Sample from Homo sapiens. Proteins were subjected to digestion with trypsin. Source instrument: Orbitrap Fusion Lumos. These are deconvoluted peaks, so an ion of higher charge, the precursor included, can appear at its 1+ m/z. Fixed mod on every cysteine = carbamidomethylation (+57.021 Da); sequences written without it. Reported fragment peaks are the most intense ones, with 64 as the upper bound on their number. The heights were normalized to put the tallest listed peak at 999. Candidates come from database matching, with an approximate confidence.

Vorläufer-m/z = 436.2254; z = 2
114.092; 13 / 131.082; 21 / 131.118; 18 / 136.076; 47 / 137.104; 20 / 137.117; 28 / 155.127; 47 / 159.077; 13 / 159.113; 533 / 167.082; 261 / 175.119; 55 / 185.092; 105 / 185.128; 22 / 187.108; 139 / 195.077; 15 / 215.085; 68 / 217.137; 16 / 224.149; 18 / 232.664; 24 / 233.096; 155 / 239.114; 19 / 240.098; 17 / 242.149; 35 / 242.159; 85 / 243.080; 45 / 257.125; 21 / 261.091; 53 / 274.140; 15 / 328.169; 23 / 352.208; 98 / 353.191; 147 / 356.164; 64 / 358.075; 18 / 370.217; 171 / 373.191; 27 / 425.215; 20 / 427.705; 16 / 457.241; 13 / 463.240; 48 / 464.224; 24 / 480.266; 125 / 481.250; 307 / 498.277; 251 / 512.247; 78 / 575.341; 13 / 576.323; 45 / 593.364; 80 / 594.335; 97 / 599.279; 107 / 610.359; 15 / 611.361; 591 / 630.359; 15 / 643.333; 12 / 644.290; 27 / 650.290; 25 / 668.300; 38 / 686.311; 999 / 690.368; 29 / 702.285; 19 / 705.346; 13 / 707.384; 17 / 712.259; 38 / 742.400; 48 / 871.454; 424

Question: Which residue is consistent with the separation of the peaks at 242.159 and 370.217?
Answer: A difference of 128.058 is observed; it matches glutamine (Q), residue mass 128.059.

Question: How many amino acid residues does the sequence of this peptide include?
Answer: Residues: 7.

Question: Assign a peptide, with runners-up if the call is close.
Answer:
#1 EMLQQSK(+8) | 0.99

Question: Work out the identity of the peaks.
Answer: 155.127 = y1 +K(+8), 242.159 = y2 +S, 370.217 = y3 +Q, 498.277 = y4 +Q, 611.361 = y5 +L, 742.400 = y6 +M, 261.091 = b2 +EM, 137.117 = y1-H2O, 224.149 = y2-H2O, 352.208 = y3-H2O, 353.191 = y3-NH3, 480.266 = y4-H2O, 481.250 = y4-NH3, 594.335 = y5-NH3, 243.080 = b2-H2O, 356.164 = b3-H2O, 233.096 = a2, 373.191 = internal-MLQ, 457.241 = internal-LQQS

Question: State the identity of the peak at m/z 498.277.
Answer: The ion y4 accounts for m/z 498.277: the last 4 residues (QQSK), charge 1+.

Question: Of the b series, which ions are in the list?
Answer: b2.